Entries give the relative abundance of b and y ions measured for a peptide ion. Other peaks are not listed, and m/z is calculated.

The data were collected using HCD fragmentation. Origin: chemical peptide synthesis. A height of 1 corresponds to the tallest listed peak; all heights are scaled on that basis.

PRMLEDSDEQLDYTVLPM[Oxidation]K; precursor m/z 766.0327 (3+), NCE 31
• 147.113 — 0.16 y1
• 254.161 — 0.07 b2
• 294.148 — 0.10 y2
• 391.201 — 1.00 y3
• 472.711 — 0.19 b8 2+
• 498.286 — 0.10 b4
• 504.285 — 0.24 y4
• 537.232 — 0.20 b9 2+
• 601.261 — 0.20 b10 2+
• 603.353 — 0.10 y5
• 627.328 — 0.17 b5
• 657.803 — 0.04 b11 2+
• 704.401 — 0.13 y6
• 715.317 — 0.12 b12 2+
• 734.355 — 0.08 y12 2+
• 742.355 — 0.20 b6
• 829.387 — 0.09 b7
• 847.372 — 0.06 b14 2+
• 867.464 — 0.15 y7
• 944.414 — 0.35 b8
• 982.491 — 0.22 y8
• 1073.457 — 0.24 b9
• 1095.575 — 0.06 y9
• 1201.515 — 0.20 b10
• 1429.626 — 0.07 b12

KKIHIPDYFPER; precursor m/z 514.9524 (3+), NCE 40
• 129.102 — 0.43 b2 2+
• 175.119 — 0.71 y1
• 201.111 — 0.04 y3 2+
• 254.174 — 0.02 b4 2+
• 257.197 — 0.09 b2
• 274.645 — 0.01 y4 2+
• 304.162 — 0.07 y2
• 310.716 — 0.05 b5 2+
• 370.281 — 0.09 b3
• 401.214 — 1.00 y3
• 416.756 — 0.02 b7 2+
• 462.217 — 0.13 y7 2+
• 498.287 — 0.01 b8 2+
• 507.340 — 0.29 b4
• 548.283 — 0.42 y4
• 620.424 — 0.14 b5
• 711.346 — 0.97 y5
• 826.373 — 0.57 y6
• 832.504 — 0.01 b7
• 923.426 — 0.64 y7
• 995.567 — 0.01 b8
• 1036.510 — 0.03 y8

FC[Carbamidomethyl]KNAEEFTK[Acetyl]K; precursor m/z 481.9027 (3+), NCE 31
• 147.113 — 0.21 y1
• 209.637 — 0.02 y3 2+
• 275.626 — 0.03 b4 2+
• 283.171 — 0.14 y4 2+
• 308.106 — 0.30 b2
• 311.144 — 0.09 b5 2+
• 317.218 — 0.77 y2
• 375.666 — 0.10 b6 2+
• 418.266 — 1.00 y3
• 436.201 — 0.05 b3
• 440.187 — 0.04 b7 2+
• 550.244 — 0.19 b4
• 565.334 — 0.94 y4
• 568.801 — 0.34 y9 2+
• 621.281 — 0.19 b5
• 648.816 — 0.51 y10 2+
• 694.377 — 0.73 y5
• 750.324 — 0.11 b6
• 823.420 — 0.17 y6
• 879.367 — 0.08 b7
• 894.457 — 0.15 y7
• 1008.500 — 0.26 y8

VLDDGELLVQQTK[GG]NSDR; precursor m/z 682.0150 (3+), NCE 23
• 175.119 — 0.02 y1
• 213.160 — 0.24 b2
• 290.146 — 0.01 y2
• 328.187 — 0.05 b3
• 377.178 — 0.02 y3
• 417.707 — 0.01 y6 2+
• 443.214 — 0.03 b4
• 481.736 — 0.02 y7 2+
• 491.221 — 0.04 y4
• 545.765 — 0.05 y8 2+
• 595.300 — 0.07 y9 2+
• 629.278 — 0.02 b6
• 651.842 — 0.07 y10 2+
• 708.384 — 0.10 y11 2+
• 733.359 — 0.04 y5
• 742.362 — 0.08 b7
• 772.905 — 0.02 y12 2+
• 801.416 — 0.12 y13 2+
• 834.406 — 0.07 y6
• 855.446 — 0.04 b8
• 858.929 — 0.16 y14 2+
• 916.443 — 1.00 y15 2+
• 954.514 — 0.02 b9
• 962.465 — 0.06 y7
• 972.985 — 0.22 y16 2+
• 1090.524 — 0.13 y8
• 1189.592 — 0.06 y9
• 1302.676 — 0.03 y10